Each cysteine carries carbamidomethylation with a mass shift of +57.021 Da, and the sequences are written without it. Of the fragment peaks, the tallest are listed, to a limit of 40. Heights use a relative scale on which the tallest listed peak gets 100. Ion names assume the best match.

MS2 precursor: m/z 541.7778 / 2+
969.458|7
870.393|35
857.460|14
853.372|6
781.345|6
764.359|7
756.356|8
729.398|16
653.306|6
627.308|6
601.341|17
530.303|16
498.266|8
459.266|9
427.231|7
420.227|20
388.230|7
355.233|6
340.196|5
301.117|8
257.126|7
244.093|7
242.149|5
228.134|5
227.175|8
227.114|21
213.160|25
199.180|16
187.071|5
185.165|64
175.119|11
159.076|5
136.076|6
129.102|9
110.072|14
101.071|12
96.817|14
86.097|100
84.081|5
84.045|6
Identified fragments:
y2	227.114
y3	340.196
y4	427.231
y5	498.266
y6	627.308
y7	756.356
y8	870.393
y9	969.458
b2	213.160
y8-NH3	853.372
a2	185.165
internal AS	159.076
internal NE	244.093
imm. E-H2O	84.045
imm. L/I	86.097
imm. H	110.072
Best match: IVNEEASLHA, 99%
Modified residues: none | Formula: C46H75N13O17 | Mass error: +0.6 ppm | Backbone bonds with an ion: 8 of 9 | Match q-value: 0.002 | Neutral mass: 1081.541 Da | Order taken from the database: H9-A10

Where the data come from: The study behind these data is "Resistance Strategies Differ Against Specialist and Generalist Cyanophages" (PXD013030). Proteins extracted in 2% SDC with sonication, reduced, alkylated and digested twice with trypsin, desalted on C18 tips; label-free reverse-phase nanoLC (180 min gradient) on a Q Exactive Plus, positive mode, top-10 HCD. Experimental condition: organism: Synechococcus; treatment: uninfected. The sample was digested using trypsin. How were the ions fragmented? By HCD.